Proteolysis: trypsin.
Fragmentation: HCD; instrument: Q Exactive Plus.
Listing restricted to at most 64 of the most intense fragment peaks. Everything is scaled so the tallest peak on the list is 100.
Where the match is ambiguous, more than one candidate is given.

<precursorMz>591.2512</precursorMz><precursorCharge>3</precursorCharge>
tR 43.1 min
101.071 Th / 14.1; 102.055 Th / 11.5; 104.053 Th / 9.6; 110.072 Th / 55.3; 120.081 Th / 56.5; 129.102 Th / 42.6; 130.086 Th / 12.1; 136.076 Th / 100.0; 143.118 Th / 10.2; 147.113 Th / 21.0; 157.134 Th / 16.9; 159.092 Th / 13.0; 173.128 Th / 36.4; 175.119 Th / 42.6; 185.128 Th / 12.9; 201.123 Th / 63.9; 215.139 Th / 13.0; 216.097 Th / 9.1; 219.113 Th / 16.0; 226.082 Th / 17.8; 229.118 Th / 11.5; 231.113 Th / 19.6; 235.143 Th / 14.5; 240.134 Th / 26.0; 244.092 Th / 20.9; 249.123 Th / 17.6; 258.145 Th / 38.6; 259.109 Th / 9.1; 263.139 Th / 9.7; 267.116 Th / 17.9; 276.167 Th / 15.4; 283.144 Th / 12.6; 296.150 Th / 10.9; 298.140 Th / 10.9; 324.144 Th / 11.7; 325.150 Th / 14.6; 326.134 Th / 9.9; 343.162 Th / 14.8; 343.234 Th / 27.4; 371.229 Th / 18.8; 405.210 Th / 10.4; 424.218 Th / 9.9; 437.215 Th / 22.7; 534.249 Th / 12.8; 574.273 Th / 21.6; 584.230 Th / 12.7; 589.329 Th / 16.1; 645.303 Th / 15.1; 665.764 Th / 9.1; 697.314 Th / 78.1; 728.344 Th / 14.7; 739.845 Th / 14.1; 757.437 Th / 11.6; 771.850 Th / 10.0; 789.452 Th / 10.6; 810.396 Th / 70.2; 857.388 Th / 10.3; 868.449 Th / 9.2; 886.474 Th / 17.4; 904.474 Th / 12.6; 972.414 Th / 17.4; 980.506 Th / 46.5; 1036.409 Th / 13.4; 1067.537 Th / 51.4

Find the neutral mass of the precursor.
Take the m/z, subtract 1.00728, multiply what remains by 3, and you get 1770.732 Da.

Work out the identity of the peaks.
101.071 a1 | 102.055 immonium E | 104.053 immonium M | 110.072 immonium H | 120.081 immonium F | 136.076 immonium Y | 175.119 y1 | 216.097 a2 | 219.113 y3^2 | 226.082 b2-18 | 244.092 b2 | 325.150 b3-18 | 326.134 b3-17 | 343.162 b3 | 424.218 b4-18 | 437.215 y3 | 574.273 y4 | 584.230 y9^2 | 645.303 y5 | 665.764 y10^2 | 728.344 y6-64 | 857.388 y7-64 | 972.414 y8-64 | 1036.409 y8

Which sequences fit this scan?
QDVVYMDEM[Oxidation]AHFDR (prob. 0.95)

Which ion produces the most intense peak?
The signal at m/z 136.076 is annotated immonium Y: the immonium ion of tyrosine.